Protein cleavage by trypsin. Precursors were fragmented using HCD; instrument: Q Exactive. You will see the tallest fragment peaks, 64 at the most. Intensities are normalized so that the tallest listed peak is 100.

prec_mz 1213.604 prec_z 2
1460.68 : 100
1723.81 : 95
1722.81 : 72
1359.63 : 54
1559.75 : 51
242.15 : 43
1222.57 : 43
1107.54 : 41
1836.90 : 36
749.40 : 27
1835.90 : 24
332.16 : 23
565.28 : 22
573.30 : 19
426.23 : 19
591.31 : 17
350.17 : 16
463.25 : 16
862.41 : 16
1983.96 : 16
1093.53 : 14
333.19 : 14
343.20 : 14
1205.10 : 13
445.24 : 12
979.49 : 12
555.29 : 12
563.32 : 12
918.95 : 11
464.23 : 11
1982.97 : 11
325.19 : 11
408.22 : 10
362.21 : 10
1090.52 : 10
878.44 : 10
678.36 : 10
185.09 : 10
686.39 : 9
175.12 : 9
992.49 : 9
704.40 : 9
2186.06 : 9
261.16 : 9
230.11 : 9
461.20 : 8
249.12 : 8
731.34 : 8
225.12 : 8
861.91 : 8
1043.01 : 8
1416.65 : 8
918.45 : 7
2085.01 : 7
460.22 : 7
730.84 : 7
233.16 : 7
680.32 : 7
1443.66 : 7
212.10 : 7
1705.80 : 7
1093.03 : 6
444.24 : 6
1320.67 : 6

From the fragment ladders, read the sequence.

The precursor sits at m/z 1213.604 with charge 2+, so the neutral mass is 2425.193 Da.

We read the y series from the C-terminus, starting from water plus a proton (19.018):
y1 175.12: +156.10 = R
y3 333.19: +158.07 = a gap, perhaps A + S, or G + T
y4 464.23: +131.04 = M
y5 565.28: +101.05 = T
y6 678.36: +113.08 = L/I
y7 749.40: +71.04 = A
y8 878.44: +129.04 = E
y9 979.49: +101.05 = T
y10 1107.54: +128.05 = Q
y11 1222.57: +115.03 = D
y12 1359.63: +137.06 = H
y13 1460.68: +101.05 = T
y14 1559.75: +99.07 = V
y15 1722.81: +163.06 = Y
y16 1835.90: +113.09 = L/I
y17 1982.97: +147.07 = F
From the last y ion up to MH+: 443.23 = a gap that this step does not resolve

b fragments, read from the N-terminus, starting with one proton (1.007):
b2 242.15: +241.14 = a gap, perhaps L/I + Q
b3 343.20: +101.05 = T
b4 444.24: +101.04 = T
b5 591.31: +147.07 = F
b6 704.40: +113.09 = L/I

Result: [241.14 Da]TTFLYVTHDQTEALTM[158.07 Da]R, incomplete where a mass is shown. L = Leu or Ile.

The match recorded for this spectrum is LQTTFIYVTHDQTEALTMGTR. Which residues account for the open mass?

241.14 Da is LQ, whose residues add up to 241.143.
158.07 Da is GT, whose residues add up to 158.069.
The peptide's calculated mass is 2425.195 Da.

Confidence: 0.99
Matched peaks: 175.12 y1, 212.10 int. QT-H2O, 225.12 b2-NH3, 230.11 int. QT, 233.16 int. FI-CO, 242.15 b2, 249.12 int. TF, 261.16 int. FI, 325.19 b3-H2O, 332.16 int. TTF-H2O, 333.19 y3, 343.20 b3, 350.17 int. TTF, 362.21 int. TFI, 426.23 b4-H2O, 444.24 b4, 463.25 int. TTFI, 464.23 y4, 563.32 a5, 565.28 y5, 573.30 b5-H2O, 591.31 b5, 678.36 y6, 680.32 y12^2, 686.39 b6-H2O, 704.40 b6, 730.84 y13^2, 731.34 y13^2 M+1, 749.40 y7, 861.91 y15^2, 862.41 y15^2 M+1, 878.44 y8, 918.45 y16^2, 918.95 y16^2 M+1, 979.49 y9, 1090.52 y10-NH3, 1093.03 y19^2, 1093.53 y19^2 M+1, 1107.54 y10, 1205.10 prec-NH3^2, 1222.57 y11, 1359.63 y12, 1443.66 y13-NH3, 1460.68 y13, 1559.75 y14, 1705.80 y15-NH3, 1722.81 y15, 1723.81 y15 M+1, 1835.90 y16, 1836.90 y16 M+1, 1982.97 y17, 1983.96 y17 M+1